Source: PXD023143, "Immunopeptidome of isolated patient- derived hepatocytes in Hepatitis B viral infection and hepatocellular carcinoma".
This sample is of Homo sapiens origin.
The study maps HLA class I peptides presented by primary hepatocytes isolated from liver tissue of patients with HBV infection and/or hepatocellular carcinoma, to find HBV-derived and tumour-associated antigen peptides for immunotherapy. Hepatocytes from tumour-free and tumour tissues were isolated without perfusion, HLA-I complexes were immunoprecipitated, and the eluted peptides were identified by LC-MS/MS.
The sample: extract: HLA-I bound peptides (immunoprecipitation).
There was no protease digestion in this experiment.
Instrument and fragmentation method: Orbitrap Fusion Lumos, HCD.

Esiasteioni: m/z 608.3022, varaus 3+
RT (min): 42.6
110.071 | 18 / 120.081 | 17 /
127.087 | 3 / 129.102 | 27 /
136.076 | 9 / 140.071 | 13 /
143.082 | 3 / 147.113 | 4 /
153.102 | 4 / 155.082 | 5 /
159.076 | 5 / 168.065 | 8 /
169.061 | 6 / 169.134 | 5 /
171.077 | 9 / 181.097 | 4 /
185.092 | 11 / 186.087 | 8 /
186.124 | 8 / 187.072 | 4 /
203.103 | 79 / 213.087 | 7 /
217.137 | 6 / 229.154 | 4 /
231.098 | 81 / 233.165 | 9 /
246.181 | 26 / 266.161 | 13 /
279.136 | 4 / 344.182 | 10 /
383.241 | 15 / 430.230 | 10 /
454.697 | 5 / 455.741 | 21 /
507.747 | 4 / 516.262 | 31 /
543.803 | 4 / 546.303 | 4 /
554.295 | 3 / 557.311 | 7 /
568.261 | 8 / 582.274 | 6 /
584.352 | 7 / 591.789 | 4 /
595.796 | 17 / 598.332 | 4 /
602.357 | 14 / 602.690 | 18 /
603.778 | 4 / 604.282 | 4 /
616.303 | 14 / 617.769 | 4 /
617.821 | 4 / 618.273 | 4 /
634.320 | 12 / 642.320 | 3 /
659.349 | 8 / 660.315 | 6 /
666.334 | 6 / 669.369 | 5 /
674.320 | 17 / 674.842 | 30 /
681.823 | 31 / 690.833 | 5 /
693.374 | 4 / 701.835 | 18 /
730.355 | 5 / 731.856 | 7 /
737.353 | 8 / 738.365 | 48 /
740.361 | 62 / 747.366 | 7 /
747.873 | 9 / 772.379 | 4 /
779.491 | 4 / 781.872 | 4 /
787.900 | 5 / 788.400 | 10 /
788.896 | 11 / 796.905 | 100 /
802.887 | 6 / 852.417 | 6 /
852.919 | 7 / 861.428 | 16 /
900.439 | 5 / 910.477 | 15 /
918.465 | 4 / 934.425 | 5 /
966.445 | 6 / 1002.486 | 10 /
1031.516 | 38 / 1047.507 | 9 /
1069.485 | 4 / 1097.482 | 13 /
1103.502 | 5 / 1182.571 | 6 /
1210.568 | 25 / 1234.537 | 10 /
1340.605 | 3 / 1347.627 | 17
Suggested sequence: TEIMNQREQFYHKV [secure]
Mods: none
Formula: C80H123N23O24S
Precursor mass error: +0.9 ppm
Explained intensity: 42%
Cleavages seen: 9 of 13
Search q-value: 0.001
Protein: Hydroxymethylglutaryl-CoA synthase, mitochondrial (HMGCS2, P54868)
Residues: 461-474
Taxon: Homo sapiens
Precursor neutral mass: 1821.885 Da
Order not fixed by the main ion series: Q6-Q9, K13-V14
Peak labels: {"110.07": "immonium H", "120.08": "immonium F", "136.08": "immonium Y", "203.10": "a2", "213.09": "b2-H2O", "229.15": "y2-NH3", "231.10": "b2", "246.18": "y2", "266.16": "int HK", "344.18": "b3", "383.24": "y3", "546.30": "y4", "617.82": "y9²⁺", "666.33": "y10-NH3²⁺", "674.84": "y10²⁺", "693.37": "y5", "731.86": "y11-NH3²⁺", "740.36": "y11²⁺", "787.90": "y12-H2O²⁺", "796.91": "y12²⁺", "852.42": "y13-H2O²⁺", "852.92": "y13-NH3²⁺", "861.43": "y13²⁺"}